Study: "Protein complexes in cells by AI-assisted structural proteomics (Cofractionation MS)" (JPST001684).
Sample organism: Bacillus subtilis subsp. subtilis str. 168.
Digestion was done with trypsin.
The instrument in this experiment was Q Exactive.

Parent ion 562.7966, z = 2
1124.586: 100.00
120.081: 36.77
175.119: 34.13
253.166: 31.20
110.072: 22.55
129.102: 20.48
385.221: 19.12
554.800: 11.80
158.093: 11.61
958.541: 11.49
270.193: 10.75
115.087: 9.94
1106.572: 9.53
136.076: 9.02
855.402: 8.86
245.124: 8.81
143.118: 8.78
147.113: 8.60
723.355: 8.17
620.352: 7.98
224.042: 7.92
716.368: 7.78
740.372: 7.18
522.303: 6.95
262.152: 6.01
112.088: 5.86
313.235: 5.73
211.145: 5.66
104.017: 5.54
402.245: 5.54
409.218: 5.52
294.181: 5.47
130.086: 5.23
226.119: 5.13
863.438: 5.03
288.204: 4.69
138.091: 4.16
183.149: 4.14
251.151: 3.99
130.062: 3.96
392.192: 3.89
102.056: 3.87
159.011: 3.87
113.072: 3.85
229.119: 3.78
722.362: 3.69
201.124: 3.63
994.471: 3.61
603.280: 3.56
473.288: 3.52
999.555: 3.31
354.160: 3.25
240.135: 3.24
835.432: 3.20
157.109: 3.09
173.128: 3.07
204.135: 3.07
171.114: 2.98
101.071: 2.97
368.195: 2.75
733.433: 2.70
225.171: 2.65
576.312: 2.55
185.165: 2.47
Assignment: LRDW[+31.9898]LFSR
ID confidence: high, 90%
Calculated mass: 1123.5774 Da
Mass error: +1.1 ppm
Backbone bonds with an ion: 6 of 7
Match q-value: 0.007
Protein's organism: Bacillus subtilis
Observed mass: 1123.579 Da
Residues whose order the peaks leave open: L1-R2
Labelled peaks:
1124.586: 100.00 <precursor>
120.081: 36.77 <F immonium>
175.119: 34.13 <y1>
253.166: 31.20 <b2-NH3>
110.072: 22.55 <?>
129.102: 20.48 <?>
385.221: 19.12 <b3>
554.800: 11.80 <?>
158.093: 11.61 <y1-NH3>
958.541: 11.49 <?>
270.193: 10.75 <b2>
115.087: 9.94 <?>
1106.572: 9.53 <?>
136.076: 9.02 <?>
855.402: 8.86 <y6>
245.124: 8.81 <y2-NH3>
143.118: 8.78 <?>
147.113: 8.60 <?>
723.355: 8.17 <y5-NH3>
620.352: 7.98 <?>
224.042: 7.92 <?>
716.368: 7.78 <b5>
740.372: 7.18 <y5>
522.303: 6.95 <y4>
262.152: 6.01 <y2>
112.088: 5.86 <R-NH3 immonium>
313.235: 5.73 <?>
211.145: 5.66 <?>
104.017: 5.54 <?>
402.245: 5.54 <?>
409.218: 5.52 <y3>
294.181: 5.47 <?>
130.086: 5.23 <?>
226.119: 5.13 <?>
863.438: 5.03 <b6>
288.204: 4.69 <?>
138.091: 4.16 <?>
183.149: 4.14 <?>
251.151: 3.99 <?>
130.062: 3.96 <?>
392.192: 3.89 <y3-NH3>
102.056: 3.87 <?>
159.011: 3.87 <?>
113.072: 3.85 <?>
229.119: 3.78 <?>
722.362: 3.69 <y5-H2O>
201.124: 3.63 <?>
994.471: 3.61 <y7-NH3>
603.280: 3.56 <b4>
473.288: 3.52 <?>
999.555: 3.31 <?>
354.160: 3.25 <?>
240.135: 3.24 <?>
835.432: 3.20 <?>
157.109: 3.09 <y1-H2O>
173.128: 3.07 <?>
204.135: 3.07 <?>
171.114: 2.98 <?>
101.071: 2.97 <?>
368.195: 2.75 <b3-NH3>
733.433: 2.70 <?>
225.171: 2.65 <?>
576.312: 2.55 <?>
185.165: 2.47 <?>